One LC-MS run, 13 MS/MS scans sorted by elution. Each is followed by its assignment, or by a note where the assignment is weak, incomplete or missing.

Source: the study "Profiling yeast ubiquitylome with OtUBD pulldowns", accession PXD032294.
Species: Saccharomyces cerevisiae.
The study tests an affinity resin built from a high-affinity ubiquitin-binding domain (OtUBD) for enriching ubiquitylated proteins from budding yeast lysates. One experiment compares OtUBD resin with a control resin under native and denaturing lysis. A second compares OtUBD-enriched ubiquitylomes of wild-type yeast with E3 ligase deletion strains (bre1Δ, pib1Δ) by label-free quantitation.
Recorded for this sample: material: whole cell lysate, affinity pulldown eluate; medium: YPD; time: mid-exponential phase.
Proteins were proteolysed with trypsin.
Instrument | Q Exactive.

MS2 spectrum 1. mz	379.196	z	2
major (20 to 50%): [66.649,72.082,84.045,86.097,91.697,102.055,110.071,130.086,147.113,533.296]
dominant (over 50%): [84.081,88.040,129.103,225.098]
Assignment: SHSEGLK
ID confidence: 40%
Not ruled out: none close
Peak identities: y1 147.113 | y5 533.296 | b2 225.098 | y1-H2O 129.103 | y1-NH3 130.086 | imm E-H2O 84.045 | imm K-NH3 84.081 | imm L/I 86.097 | imm E 102.055 | imm H 110.071

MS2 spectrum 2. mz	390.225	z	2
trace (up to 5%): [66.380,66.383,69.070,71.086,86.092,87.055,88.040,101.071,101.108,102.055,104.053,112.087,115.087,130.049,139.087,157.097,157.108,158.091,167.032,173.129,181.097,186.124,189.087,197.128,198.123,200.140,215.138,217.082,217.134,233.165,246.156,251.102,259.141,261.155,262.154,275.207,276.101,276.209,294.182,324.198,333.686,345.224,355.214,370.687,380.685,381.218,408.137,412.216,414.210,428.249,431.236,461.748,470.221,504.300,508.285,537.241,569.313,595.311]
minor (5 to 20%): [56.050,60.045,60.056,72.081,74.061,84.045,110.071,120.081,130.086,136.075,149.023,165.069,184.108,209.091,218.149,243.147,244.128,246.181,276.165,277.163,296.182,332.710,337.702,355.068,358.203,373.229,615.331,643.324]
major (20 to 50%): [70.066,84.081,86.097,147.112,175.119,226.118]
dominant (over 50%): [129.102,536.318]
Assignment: unassigned

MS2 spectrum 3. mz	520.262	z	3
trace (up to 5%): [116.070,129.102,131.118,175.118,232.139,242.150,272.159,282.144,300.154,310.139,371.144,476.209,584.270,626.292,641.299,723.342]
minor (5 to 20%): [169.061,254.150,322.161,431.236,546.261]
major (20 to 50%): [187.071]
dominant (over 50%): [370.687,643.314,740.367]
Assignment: no confident match
A peptide near this m/z would explain some peaks: EGIPPDQQR (2+, m/z 520.26): y1 175.118 | b2 187.071 | b3 300.154 | y3 431.236 | y4 546.261 | y5 643.314 | y6 740.367

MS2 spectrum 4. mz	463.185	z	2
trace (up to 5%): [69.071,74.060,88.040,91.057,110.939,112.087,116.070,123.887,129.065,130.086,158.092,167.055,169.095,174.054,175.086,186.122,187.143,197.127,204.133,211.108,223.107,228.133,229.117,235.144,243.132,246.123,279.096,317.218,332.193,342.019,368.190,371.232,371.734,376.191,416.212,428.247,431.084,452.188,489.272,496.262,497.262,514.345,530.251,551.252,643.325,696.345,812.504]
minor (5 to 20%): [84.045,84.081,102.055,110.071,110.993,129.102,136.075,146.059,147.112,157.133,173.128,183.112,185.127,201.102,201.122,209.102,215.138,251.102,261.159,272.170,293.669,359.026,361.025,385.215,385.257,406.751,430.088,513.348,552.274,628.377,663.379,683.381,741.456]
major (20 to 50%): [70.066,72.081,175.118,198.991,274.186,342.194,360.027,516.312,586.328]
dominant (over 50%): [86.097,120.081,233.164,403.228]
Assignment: unidentified

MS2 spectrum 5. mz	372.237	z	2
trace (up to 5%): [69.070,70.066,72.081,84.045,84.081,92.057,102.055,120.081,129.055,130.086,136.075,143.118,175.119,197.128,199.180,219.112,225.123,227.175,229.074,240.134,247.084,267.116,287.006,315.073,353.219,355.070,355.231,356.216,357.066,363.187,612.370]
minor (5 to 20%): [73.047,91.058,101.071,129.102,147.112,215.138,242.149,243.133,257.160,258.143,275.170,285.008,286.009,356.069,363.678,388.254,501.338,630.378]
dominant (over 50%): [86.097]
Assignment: no reliable match

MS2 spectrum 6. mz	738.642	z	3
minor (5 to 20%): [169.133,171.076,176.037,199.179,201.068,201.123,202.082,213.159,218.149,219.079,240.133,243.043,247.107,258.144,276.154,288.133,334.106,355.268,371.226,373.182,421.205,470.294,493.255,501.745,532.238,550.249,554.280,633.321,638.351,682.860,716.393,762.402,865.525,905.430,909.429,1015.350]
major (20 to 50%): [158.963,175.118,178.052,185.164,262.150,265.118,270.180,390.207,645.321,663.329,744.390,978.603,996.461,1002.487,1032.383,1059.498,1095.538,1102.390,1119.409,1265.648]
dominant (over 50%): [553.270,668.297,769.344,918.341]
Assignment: not identified

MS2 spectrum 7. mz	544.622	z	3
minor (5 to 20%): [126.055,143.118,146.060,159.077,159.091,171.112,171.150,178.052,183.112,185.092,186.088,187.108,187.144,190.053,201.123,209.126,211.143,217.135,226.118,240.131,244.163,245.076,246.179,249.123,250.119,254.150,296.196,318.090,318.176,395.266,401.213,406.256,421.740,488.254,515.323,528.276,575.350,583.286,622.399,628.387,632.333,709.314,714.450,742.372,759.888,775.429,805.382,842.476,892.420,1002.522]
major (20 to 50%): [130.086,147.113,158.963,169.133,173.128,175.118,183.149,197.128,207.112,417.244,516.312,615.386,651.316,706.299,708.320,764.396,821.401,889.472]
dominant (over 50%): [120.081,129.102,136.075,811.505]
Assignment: unassigned
A peptide near this m/z would explain some peaks: VKDSDYIPVVVVGNK (3+, m/z 544.64): y1 147.113 | y3 318.176 | y4 417.244 | y5 516.312 | y6 615.386 | b6 708.320 | y7 714.450 | y8 811.505 | b7 821.401

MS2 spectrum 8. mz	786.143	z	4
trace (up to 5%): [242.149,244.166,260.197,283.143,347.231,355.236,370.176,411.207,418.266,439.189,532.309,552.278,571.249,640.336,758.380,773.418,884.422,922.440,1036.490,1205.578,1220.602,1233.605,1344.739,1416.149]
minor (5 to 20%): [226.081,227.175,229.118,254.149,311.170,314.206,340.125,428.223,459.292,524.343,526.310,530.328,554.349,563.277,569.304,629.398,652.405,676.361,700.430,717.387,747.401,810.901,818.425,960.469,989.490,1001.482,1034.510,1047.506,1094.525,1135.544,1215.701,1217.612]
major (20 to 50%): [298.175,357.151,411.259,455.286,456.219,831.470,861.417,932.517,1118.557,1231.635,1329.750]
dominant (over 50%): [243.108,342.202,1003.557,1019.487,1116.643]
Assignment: none found

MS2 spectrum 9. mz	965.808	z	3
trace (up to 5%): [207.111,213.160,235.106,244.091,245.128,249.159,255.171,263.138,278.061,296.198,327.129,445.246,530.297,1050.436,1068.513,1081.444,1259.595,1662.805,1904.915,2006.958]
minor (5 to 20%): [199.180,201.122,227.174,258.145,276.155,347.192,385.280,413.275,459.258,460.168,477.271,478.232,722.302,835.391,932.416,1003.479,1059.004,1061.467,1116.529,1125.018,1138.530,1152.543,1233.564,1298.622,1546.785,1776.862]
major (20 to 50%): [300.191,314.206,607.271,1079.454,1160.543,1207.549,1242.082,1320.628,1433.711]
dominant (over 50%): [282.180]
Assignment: VSLLYANETENDILLKDELDEMAEK
ID confidence: 99%
Not ruled out: none close
Calculated mass: 2894.4107 Da
Matched intensity: 87%
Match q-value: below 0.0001
Residues the ladder does not order: V1-L3, N7-E8, E10-D12, D17-E18, E24-K25
Peak identities: y2 276.155 | y3 347.192 | y4 478.232 | y5 607.271 | y6 722.302 | y7 835.391 | y9 1079.454 | y10 1207.549 | y11 1320.628 | y12 1433.711 | y13 1546.785 | y16 1904.915 | y17++ 1003.479 | y19++ 1125.018 | y20++ 1160.543 | y21++ 1242.082 | y22++ 1298.622 | b3 300.191 | b4 413.275 | y2-H2O 258.145 | y18-H2O++ 1059.004 | y21-NH3++ 1233.564 | b3-H2O 282.180 | a4 385.280 | internal-LL-CO 199.180 | internal-SL 201.122 | internal-YA-CO 207.111 | internal-LL 227.174 | internal-YA 235.106 | internal-NE 244.091 | internal-SLL-H2O 296.198 | internal-SLL 314.206 | internal-TEND 460.168 | internal-SLLY 477.271

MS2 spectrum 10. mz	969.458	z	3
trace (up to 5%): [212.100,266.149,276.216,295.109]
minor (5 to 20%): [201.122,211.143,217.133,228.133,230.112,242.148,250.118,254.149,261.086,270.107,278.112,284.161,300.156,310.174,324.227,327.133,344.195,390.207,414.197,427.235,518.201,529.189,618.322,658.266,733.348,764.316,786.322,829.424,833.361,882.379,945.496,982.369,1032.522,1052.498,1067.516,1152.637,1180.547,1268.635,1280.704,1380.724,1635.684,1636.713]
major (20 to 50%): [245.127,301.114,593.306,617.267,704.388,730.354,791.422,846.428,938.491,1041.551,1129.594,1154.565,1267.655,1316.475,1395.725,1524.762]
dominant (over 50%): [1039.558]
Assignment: SHM[+15.9949]SNFLC[+45.9877]YGNPLILSEFSGSSNVLK
ID confidence: 90%
Not ruled out: none close
Calculated mass: 2905.3449 Da
Matched intensity: 25%
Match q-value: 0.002
Residues the ladder does not order: S1-L7, Y9-N11, P12-L13, G20-K26
Peak identities: y7 704.388 | y8 791.422 | y9 938.491 | y10 1067.516 | y11 1154.565 | y12 1267.655 | y13 1380.724 | b7 833.361 | b8 982.369 | b11 1316.475 | internal-PLI 324.227

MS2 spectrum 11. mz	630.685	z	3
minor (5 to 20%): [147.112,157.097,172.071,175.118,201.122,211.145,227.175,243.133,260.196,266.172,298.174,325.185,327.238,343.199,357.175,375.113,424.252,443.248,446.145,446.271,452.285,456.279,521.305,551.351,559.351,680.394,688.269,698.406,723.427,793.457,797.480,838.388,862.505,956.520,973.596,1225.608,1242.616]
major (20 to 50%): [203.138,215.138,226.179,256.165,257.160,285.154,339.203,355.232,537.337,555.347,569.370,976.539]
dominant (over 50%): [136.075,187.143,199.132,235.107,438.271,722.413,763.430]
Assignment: no confident match

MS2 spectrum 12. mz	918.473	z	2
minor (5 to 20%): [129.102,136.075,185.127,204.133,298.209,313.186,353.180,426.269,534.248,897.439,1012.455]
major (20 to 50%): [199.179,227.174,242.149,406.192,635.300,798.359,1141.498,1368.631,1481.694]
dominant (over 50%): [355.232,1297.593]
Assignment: unknown

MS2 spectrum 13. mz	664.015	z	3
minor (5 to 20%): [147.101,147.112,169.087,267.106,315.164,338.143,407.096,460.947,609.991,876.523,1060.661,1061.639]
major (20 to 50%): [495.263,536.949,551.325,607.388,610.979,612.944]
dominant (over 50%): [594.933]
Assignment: none found